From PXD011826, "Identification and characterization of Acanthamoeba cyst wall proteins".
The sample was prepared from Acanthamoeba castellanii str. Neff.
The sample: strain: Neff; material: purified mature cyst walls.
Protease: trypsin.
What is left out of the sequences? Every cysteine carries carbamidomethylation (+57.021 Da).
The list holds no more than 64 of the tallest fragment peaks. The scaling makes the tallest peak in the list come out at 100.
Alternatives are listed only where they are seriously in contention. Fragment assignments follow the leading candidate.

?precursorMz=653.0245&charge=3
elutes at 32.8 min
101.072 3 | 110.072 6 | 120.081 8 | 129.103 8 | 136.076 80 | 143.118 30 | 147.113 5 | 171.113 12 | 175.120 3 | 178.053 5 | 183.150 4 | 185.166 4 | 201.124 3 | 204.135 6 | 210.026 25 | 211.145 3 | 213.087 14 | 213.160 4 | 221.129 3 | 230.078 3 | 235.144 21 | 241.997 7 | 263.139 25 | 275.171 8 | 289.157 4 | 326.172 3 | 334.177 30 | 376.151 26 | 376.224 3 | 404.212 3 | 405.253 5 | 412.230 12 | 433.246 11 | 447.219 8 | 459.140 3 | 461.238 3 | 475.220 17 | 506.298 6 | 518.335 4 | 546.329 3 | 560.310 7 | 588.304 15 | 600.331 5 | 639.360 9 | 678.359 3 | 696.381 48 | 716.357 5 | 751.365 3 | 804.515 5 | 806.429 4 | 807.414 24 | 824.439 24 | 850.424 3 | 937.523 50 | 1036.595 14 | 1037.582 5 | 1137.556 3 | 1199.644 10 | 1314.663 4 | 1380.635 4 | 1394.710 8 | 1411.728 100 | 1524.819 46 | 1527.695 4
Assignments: 147.113: y1, 204.135: y2, 275.171: y3, 412.230: y4, 639.360: y7, 696.381: y8, 824.439: y9, 937.523: y10, 1036.595: y11, 1199.644: y12, 600.331: y12++, 1411.728: y14, 1524.819: y15, 171.113: b2, 334.177: b3, 433.246: b4, 546.329: b5, 129.103: y1-H2O, 807.414: y9-NH3, 404.212: y9-NH3++, 1394.710: y14-NH3, 143.118: a2, 405.253: a4, 518.335: a5, 183.150: int(LP-CO), 185.166: int(VL-CO), 211.145: int(LP), 213.087: int(PD), 213.160: int(VL), 235.144: int(YV-CO), 263.139: int(YV), 326.172: int(LPD), 376.151: int(PDY), 376.224: int(LYV), 475.220: int(PDYV), 588.304: int(PDYVL), 716.357: int(PDYVLQ), 101.072: immonium Q, 110.072: immonium H, 136.076: immonium Y
Possible peptides:
#1 GLYVLPDYVLQGGGIHAGK (0.99)
Modified residues: none; Elemental formula: C91H141N23O25; Precursor mass error: +2.4 ppm; Share of listed intensity explained: 85%; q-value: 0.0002; Measured neutral mass: 1956.052 Da; Order taken from the database: G1-L2, P6-D7, G13-I15